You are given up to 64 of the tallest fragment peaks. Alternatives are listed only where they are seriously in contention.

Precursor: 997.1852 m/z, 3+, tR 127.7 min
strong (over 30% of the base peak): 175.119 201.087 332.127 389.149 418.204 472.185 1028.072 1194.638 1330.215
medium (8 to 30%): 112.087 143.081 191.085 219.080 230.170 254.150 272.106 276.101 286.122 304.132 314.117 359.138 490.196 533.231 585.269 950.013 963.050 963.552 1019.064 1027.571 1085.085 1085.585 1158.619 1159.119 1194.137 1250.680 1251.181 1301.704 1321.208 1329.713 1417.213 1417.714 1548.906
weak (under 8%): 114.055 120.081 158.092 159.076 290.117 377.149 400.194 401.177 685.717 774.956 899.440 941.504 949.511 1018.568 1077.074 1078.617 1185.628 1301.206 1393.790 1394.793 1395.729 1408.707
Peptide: (ac)-ASMGTLAFDEYGRPFLIIK(tmtpro)DQDR, confident
Elemental formula: C128[13C]7H210N32[15N]2O40S
Calculated monoisotopic mass: 2988.5340 Da
Matched intensity: 86%
From protein: T-complex protein 1 subunit epsilon (CCT5, P48643)
Location: 2-24
Neutral mass: 2988.534 Da
Order not fixed by the main ion series: Y11-R13, P14-I17, I18-K19, Q21-D22
Ion assignments:
- y1, 175.119
- y3, 418.204
- y17++ isotope, 1194.638
- b2, 201.087
- b4, 389.149
- y20++ isotope, 1330.215
- b3, 332.127
- b5-H2O, 472.185
- y14++ isotope, 1028.072
- y16++ isotope, 1159.119
- y18++ isotope, 1251.181
- b3-H2O, 314.117
- y17++, 1194.137
- b5, 490.196
- y14++, 1027.571
- internal SM-CO, 191.085
- y10, 1548.906
- a3, 304.132
- y20++, 1329.713
- y16++, 1158.619
- y13++ isotope, 963.552
- y15++ isotope, 1085.585
- b6-H2O, 585.269
- internal SM, 219.080
- internal SMG, 276.101
- y19++ isotope, 1301.704
- y18++, 1250.680
- internal MGT-H2O, 272.106
- y13++, 963.050
- y14-NH3++, 1019.064
- immonium R-NH3, 112.087
- y15++, 1085.085
- y20-NH3++, 1321.208
- y4, 533.231
- internal GT, 159.076
- y10++, 774.956
- internal MGT, 290.117
- y17-NH3++, 1185.628
- y3-H2O, 400.194
- b1, 114.055
- internal SMGT, 377.149
- y1-NH3, 158.092
- y6, 1078.617
- y19++, 1301.206
- immonium F, 120.081
- y14-H2O++, 1018.568
- y3-NH3, 401.177

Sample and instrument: The sample is from Homo sapiens. enzyme=trypsin. Acquisition details: instrument Orbitrap Exploris 480, fragmentation HCD.